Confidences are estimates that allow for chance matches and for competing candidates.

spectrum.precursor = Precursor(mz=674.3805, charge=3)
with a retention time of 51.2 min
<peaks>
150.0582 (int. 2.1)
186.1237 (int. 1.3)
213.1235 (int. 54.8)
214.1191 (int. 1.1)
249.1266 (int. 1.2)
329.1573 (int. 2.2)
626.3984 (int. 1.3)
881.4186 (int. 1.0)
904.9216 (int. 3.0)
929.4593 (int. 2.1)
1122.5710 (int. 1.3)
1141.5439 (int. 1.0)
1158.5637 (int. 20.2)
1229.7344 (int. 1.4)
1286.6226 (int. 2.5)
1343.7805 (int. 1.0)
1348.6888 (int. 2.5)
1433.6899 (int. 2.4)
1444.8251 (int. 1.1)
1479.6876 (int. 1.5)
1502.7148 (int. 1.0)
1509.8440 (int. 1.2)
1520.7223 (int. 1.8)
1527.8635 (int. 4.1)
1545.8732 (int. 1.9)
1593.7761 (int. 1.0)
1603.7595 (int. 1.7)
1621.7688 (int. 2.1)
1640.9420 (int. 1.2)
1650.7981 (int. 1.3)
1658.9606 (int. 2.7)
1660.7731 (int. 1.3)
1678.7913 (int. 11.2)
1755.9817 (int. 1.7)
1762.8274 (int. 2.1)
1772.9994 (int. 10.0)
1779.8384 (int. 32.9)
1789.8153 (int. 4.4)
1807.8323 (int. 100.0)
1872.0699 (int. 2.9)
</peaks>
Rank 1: RKEVIFSKQLNTTINVM
Confidence: good, 90%
PTMs: none | Formula: C89H153N25O26S | Intensity explained: 11% | Cleavages seen: 8 of 16 | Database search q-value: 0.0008 | Protein: Myb/SANT-like DNA-binding domain-containing protein 4 (MSANTD4, Q8NCY6) | Residues: 27-43 | Taxon: Homo sapiens | Precursor neutral mass: 2020.120 Da
Marked peaks:
- 150.0582: y1
- 249.1266: y2
- 626.3984: b5
- 1229.7344: b10
- 1343.7805: b11
- 1444.8251: b12
- 1527.8635: b13-H2O
- 1545.8732: b13
- 1640.9420: b14-H2O
- 1658.9606: b14
- 1755.9817: b15-NH3
- 1772.9994: b15
- 1872.0699: b16

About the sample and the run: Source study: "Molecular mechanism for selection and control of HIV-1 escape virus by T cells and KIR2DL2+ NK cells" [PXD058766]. Organisms in this study: Homo sapiens and Human immunodeficiency virus 1. Sample details: strain: CD4.221-C*12:02; material: B lymphoblastoid cells; treatment: HIV-1 NL4-3 PolV472A infection; genotype: virus Pol V472A mutant; time: 3 days post infection; extract: HLA class I peptides (W6/32 immunoprecipitation); fraction: odd fraction pool. The peptides were analyzed without enzymatic digestion. Instrument of acquisition: Q Exactive HF.